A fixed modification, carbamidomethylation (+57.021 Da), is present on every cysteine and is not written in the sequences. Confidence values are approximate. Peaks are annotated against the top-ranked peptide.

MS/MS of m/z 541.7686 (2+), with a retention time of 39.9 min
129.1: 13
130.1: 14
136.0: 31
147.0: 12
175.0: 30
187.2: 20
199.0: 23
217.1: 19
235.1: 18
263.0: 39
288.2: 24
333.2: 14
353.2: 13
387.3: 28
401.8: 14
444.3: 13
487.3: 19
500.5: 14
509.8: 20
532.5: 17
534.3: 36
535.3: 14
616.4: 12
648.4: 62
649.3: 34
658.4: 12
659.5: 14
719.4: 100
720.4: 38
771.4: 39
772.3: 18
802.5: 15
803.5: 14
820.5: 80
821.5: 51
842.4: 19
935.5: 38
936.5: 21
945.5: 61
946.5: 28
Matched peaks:
175.0 → y1
288.2 → y2
387.3 → y3
534.3 → y4
648.4 → y5
719.4 → y6
820.5 → y7
935.5 → y8
263.0 → b2
802.5 → y7-18
235.1 → a2
535.3 → y4+i
649.3 → y5+i
720.4 → y6+i
821.5 → y7+i
936.5 → y8+i
Peptide candidates: {"M(ox)DTANFVLR": "99%"}
Mods: oxidation on M1
Error: +0.0 ppm
Share of listed intensity explained: 57%
Bonds covered: 8 of 8
Measured neutral mass: 1081.523 Da
Residues the ladder does not order: none

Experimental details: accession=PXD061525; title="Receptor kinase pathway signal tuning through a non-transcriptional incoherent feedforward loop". The biological source of the sample is Arabidopsis thaliana. The study asks how CLE45 peptide signalling through the receptor kinase BAM3 regulates its downstream effector MAKR5 in Arabidopsis vascular development. MAKR5-GFP was immunoprecipitated from wild-type or bam3-2 backgrounds after mock or CLE45 treatment in three experiments (roots, seedlings, VISUAL-assay cotyledons). Interactors and MAKR5 phosphorylation were analysed by LC-MS/MS. The sample: treatment: CLE45 peptide; material: roots; dose: 20 nM; time: 3 h treatment; extract: anti-GFP immunoprecipitate, gel lane 15-250 kDa. The peptides result from digestion with trypsin. Measured on Orbitrap Fusion. Fragments were measured at unit resolution, so match them within 0.5 m/z.